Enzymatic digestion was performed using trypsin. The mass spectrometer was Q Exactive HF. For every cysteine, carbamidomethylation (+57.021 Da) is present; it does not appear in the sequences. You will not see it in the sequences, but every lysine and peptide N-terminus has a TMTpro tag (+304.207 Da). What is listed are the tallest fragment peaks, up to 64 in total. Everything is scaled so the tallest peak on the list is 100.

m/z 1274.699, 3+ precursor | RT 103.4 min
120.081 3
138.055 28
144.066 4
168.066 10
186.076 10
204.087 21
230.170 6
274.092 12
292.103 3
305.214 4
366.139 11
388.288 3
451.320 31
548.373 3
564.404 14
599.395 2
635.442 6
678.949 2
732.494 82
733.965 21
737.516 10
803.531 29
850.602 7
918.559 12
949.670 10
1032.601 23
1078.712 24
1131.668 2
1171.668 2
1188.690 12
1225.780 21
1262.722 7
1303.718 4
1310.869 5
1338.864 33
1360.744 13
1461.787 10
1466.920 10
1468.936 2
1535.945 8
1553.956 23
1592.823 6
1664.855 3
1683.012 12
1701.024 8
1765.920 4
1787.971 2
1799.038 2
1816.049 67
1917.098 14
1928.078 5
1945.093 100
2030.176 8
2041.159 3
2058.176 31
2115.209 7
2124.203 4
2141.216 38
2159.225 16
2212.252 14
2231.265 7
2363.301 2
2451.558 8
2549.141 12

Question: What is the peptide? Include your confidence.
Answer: KIVEFLQSFDEITAMTGDGVNDAPALK (0.99)

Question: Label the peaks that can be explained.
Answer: 451.320 is y1, 564.404 is y2, 635.442 is y3, 732.494 is y4, 803.531 is y5, 918.559 is y6, 1032.601 is y7, 1131.668 is y8, 1188.690 is y9, 1303.718 is y10, 1360.744 is y11, 1461.787 is y12, 1592.823 is y13, 737.516 is b1, 850.602 is b2, 949.670 is b3, 1078.712 is b4, 1225.780 is b5, 1338.864 is b6, 1466.920 is b7, 733.965 is b7++, 1553.956 is b8, 1701.024 is b9, 1816.049 is b10, 1945.093 is b11, 2058.176 is b12, 2159.225 is b13, 1171.668 is y9-NH3, 1535.945 is b8-H2O, 1683.012 is b9-H2O, 1799.038 is b10-NH3, 1928.078 is b11-NH3, 2041.159 is b12-NH3, 2141.216 is b13-H2O, 2212.252 is b14-H2O, 1310.869 is a6, 1917.098 is a11, 2030.176 is a12, 120.081 is immonium F, 305.214 is whole tag

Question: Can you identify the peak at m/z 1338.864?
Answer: Peak m/z 1338.864 -> b6: the first 6 residues (KIVEFL), charge 1+.

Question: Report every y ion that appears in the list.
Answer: y1, y2, y3, y4, y5, y6, y7, y8, y9, y10, y11, y12 and y13.

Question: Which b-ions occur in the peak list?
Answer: b1, b2, b3, b4, b5, b6, b7, b8, b9, b10, b11, b12 and b13.

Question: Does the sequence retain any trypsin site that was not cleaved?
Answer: The number of missed sites is 1: after K1.